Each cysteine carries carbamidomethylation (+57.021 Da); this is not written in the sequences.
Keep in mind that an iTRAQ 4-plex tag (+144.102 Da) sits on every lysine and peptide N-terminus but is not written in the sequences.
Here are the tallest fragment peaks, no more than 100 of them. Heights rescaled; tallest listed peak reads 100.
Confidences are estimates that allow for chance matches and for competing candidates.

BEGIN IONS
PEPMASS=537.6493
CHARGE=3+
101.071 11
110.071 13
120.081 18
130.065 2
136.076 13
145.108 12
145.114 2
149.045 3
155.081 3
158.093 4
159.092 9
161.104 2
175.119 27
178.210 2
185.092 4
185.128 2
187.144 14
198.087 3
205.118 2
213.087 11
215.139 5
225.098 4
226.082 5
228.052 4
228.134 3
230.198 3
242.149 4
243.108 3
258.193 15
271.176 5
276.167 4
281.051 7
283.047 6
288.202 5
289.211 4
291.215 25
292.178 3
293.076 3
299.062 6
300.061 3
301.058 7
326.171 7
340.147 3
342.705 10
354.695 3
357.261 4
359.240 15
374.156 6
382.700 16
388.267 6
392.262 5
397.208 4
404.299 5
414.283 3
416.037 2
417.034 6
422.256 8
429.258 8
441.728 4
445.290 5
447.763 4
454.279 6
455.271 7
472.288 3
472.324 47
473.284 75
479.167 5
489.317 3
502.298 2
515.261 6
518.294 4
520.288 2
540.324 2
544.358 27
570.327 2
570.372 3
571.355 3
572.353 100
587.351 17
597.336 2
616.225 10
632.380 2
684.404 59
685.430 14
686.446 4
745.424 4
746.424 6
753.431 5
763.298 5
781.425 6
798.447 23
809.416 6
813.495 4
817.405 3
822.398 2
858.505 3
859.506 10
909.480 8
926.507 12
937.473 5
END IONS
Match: ITNVLQNPDLALR - almost certain, 99%
PTMs: only the fixed ones; Chemical formula: C68[13C]3H123N20[15N]O21; Intensity explained: 60%; Backbone bonds with an ion: 11 of 12; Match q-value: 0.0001; Observed mass: 1609.926 Da; Peptide ends: one end was not made by the enzyme; Stretches of unproven order: L10-A11
Peaks accounted for:
101.07	Q immonium
145.11	tag ion
158.09	y1-NH3
175.12	y1
185.09	int. PD-CO
185.13	int. LA
213.09	int. PD
230.20	a1
242.15	int. LQ
243.11	int. QN
258.19	b1
271.18	y2-NH3
288.20	y2
326.17	int. PDL
342.71	y6^2
359.24	b2
397.21	int. PDLA
445.29	a3
455.27	b3-H2O
472.32	y4
473.28	b3
544.36	a4
570.33	y5-NH3
572.35	b4
587.35	y5
684.40	y6
685.43	b5
781.43	y7-NH3
798.45	y7
813.50	b6
909.48	y8-NH3
926.51	y8

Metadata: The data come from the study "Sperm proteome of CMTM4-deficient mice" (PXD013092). The sample was sourced from Mus musculus. Experimental condition: material: sperm; itraq mix: Cmtm4 knockout and wild type. The proteins were cleaved with trypsin. Recorded on Q Exactive.